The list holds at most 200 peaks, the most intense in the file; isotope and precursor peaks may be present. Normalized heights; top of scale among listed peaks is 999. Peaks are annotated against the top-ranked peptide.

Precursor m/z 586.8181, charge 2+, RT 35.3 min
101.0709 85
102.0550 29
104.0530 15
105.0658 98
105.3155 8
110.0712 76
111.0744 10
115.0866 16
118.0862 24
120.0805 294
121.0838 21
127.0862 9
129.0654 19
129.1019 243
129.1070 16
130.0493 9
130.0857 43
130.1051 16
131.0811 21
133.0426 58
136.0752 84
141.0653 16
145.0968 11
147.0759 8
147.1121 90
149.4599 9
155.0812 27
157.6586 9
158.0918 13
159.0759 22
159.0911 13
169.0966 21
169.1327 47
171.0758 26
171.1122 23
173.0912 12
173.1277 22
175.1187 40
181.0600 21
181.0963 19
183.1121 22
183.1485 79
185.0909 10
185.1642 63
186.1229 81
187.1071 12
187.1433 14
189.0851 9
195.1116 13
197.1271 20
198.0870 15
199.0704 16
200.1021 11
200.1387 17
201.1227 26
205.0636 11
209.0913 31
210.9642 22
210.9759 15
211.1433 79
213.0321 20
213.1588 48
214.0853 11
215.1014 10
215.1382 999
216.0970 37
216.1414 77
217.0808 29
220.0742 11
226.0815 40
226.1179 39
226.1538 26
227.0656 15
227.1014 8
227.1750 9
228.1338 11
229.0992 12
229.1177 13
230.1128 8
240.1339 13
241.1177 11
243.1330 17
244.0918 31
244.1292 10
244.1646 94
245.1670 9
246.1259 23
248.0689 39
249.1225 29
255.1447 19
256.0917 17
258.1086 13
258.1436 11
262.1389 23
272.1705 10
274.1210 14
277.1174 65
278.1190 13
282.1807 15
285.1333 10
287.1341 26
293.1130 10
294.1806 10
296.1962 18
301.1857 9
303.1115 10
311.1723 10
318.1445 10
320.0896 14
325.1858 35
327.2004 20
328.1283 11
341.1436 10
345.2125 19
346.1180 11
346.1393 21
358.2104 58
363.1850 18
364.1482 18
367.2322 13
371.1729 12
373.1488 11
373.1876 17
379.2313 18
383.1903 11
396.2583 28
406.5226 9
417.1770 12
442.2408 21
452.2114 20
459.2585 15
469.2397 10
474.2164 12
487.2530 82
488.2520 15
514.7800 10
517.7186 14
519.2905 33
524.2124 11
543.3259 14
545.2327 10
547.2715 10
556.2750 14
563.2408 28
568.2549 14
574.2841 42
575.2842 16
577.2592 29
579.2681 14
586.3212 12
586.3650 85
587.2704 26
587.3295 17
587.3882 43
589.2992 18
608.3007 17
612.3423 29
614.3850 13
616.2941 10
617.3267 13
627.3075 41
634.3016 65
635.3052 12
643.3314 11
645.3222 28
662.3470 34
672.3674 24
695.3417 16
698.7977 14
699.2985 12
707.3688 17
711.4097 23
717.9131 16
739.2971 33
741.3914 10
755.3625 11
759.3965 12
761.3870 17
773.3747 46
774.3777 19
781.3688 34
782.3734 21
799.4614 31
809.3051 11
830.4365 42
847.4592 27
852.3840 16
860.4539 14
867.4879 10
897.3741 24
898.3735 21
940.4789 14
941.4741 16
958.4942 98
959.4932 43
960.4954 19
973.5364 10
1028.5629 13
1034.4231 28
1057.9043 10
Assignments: [(118.0862, "y1 +V"), (215.1382, "y2 +P"), (186.1229, "b2 +GK"), (396.2583, "b4 +PI"), (543.3259, "b5 +F"), (672.3674, "b6 +E"), (759.3965, "b7 +S"), (830.4365, "b8 +A"), (958.4942, "b9 +Q"), (197.1271, "y2-H2O"), (325.1858, "y3-H2O"), (169.0966, "b2-NH3"), (379.2313, "b4-NH3"), (741.3914, "b7-H2O"), (940.4789, "b9-H2O"), (941.4741, "b9-NH3"), (287.1341, "int SAQ"), (346.1393, "int FES-H2O"), (358.2104, "int PIF"), (364.1482, "int FES"), (487.2530, "int PIFE"), (574.2841, "int PIFES"), (645.3222, "int PIFESA"), (101.0709, "imm(Q)"), (102.0550, "imm(E)"), (120.0805, "imm(F)"), (121.0838, "imm(F) M+1"), (216.1414, "y2 M+1"), (488.2520, "int PIFE M+1"), (575.2842, "int PIFES M+1"), (959.4932, "b9 M+1"), (960.4954, "b9 M+2")]
Candidate: GKPIFESAQPV [high]
Elemental formula: C54H85N13O16
Precursor error: -1.8 ppm
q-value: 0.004
Protein: Nesprin-1-like (LOC116308019, A0A6P8J3K3)
Position in protein: 2653-2663
Precursor neutral mass: 1171.622 Da

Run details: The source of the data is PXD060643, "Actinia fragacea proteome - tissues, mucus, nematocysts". This sample is of Actinia fragacea origin. Experimental condition: extract: SDT buffer protein extract, trypsin digest. Digestion: trypsin. Acquired on Q Exactive HF with HCD.